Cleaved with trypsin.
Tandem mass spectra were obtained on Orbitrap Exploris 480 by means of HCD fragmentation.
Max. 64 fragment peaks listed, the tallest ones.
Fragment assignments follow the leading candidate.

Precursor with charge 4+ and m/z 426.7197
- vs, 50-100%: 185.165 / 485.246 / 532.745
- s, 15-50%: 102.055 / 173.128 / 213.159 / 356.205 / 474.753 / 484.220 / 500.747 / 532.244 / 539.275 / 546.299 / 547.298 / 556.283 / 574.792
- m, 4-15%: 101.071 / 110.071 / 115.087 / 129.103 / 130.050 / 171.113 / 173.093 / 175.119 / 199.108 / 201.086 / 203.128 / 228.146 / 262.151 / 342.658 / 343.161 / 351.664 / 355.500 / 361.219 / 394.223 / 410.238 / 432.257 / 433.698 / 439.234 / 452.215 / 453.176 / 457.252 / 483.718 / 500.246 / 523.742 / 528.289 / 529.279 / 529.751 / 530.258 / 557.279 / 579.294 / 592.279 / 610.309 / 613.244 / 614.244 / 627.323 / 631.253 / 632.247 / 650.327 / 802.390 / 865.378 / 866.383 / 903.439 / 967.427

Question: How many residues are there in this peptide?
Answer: It contains 15 residues.

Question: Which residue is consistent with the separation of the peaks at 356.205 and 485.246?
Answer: Taking the difference yields 129.041, in agreement with glutamate (E), residue mass 129.043.

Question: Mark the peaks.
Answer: 175.119 y1, 650.327 y5, 439.234 y7++, 474.753 y8++, 539.275 y9++, 574.792 y10++, 610.309 y11++, 228.146 b2, 356.205 b3, 485.246 b4, 556.283 b5, 627.323 b6, 457.252 a4, 528.289 a5, 343.161 int(AAEA), 101.071 imm(Q), 102.055 imm(E)

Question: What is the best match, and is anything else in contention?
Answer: RAQEAAEAARPYSQR - confident, 99%
Probably mixed in: TGHSM[Oxidation]TVNAVSR [z=3] - 262.151 y2, 361.219 y3, 432.257 y4, 546.299 y5, 631.253 b6